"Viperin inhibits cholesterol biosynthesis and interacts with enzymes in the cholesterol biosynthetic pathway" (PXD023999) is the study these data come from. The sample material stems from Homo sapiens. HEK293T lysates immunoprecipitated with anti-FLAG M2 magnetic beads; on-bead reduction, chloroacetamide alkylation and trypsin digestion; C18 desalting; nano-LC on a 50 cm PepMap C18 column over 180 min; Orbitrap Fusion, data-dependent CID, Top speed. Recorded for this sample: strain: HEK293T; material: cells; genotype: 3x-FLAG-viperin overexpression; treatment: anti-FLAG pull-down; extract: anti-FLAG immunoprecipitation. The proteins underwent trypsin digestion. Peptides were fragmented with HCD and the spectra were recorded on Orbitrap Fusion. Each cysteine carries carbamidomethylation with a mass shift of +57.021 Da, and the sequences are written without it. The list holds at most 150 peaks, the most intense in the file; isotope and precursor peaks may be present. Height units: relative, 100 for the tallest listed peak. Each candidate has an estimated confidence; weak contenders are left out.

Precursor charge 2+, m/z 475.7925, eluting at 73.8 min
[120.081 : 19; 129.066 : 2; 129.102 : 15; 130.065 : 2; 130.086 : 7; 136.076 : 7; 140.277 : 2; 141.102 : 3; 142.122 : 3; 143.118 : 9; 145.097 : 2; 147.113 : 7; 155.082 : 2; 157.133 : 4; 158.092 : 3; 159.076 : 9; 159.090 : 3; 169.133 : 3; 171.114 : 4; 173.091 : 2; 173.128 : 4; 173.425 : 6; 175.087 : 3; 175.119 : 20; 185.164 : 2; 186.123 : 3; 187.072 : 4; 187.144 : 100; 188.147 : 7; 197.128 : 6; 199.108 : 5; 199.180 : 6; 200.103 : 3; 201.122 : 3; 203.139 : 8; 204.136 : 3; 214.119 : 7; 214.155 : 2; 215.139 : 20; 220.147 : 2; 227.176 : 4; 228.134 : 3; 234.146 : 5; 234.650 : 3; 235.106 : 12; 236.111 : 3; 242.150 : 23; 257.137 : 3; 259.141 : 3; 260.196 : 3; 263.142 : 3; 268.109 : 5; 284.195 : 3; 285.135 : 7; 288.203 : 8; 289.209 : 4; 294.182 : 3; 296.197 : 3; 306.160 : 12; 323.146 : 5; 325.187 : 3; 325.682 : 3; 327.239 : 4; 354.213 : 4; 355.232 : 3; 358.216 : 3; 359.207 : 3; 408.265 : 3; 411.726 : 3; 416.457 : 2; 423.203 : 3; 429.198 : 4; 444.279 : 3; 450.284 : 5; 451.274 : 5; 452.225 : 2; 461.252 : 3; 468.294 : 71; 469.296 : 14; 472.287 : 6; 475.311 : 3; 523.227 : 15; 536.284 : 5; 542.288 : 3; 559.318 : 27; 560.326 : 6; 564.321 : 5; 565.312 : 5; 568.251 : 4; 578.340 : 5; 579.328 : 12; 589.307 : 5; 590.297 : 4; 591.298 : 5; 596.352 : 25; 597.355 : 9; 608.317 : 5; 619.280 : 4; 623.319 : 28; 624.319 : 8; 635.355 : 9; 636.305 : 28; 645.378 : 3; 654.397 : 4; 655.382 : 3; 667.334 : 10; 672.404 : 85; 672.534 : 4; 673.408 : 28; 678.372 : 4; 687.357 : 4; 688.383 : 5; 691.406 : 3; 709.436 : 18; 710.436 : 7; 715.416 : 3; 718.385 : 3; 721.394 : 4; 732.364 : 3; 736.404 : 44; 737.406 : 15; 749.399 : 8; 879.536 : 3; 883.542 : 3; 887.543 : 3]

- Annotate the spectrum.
  y1 +R	175.119
y4 +PPV	468.294
y5 +Q	596.352
y6 +L	709.436
y8 +GL	879.536
b2 +AG	129.066
b3 +L	242.150
b4 +L	355.232
y1-NH3	158.092
y3-NH3	354.213
y4-H2O	450.284
y5-NH3	579.328
a3	214.155
a4	327.239
y4 M+1	469.296
y5 M+1	597.355
y6 M+1	710.436

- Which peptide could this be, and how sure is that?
  1. AGLLQPPVR (prob. 0.99)

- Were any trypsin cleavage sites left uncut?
  It has none.